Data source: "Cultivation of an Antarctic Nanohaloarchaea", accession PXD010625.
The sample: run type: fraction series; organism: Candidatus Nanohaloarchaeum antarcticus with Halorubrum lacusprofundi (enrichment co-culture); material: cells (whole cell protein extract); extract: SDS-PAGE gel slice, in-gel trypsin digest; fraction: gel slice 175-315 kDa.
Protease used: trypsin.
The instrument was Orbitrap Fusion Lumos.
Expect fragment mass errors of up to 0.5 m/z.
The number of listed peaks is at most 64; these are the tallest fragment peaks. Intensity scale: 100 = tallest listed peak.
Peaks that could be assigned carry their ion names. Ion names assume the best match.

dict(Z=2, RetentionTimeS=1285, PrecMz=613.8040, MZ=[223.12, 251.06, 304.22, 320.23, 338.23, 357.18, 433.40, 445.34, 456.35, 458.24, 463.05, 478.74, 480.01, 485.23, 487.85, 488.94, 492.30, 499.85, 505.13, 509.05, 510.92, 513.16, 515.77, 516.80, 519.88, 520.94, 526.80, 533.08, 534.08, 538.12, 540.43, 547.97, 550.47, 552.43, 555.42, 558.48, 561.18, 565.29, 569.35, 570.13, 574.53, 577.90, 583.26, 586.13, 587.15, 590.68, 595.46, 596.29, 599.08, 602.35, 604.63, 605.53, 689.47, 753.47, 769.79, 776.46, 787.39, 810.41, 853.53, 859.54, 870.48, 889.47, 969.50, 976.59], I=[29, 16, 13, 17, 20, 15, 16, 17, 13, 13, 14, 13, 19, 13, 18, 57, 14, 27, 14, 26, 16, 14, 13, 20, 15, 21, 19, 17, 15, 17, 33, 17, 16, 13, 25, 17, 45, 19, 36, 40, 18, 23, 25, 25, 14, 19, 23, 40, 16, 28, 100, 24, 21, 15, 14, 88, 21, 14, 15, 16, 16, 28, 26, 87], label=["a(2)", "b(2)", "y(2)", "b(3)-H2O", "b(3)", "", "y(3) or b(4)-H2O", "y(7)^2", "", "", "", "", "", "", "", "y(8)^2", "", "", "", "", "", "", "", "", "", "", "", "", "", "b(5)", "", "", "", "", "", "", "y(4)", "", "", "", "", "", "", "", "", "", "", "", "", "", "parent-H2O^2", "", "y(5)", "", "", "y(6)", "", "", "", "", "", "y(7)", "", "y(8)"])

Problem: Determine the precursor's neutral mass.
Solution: 1225.593 Da, the result of (m/z minus 1.00728) times 2.

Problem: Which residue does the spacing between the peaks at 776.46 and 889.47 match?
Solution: The spacing comes out at 113.01. That corresponds to leucine or isoleucine (L/I), residue mass 113.08.

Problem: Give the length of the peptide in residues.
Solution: 10 residues in total.

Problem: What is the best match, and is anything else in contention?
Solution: SYSISQKEER
Certainty: almost certain, 99%

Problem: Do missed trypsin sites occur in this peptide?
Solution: 1 in total, after K7.

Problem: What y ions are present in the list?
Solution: y2, y4, y5, y6, y7 and y8.

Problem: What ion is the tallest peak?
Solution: m/z 604.63 = parent-H2O^2; the whole peptide after loss of water.

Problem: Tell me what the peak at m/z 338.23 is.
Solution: m/z 338.23: b(3), the first 3 residues (SYS), charge 1+.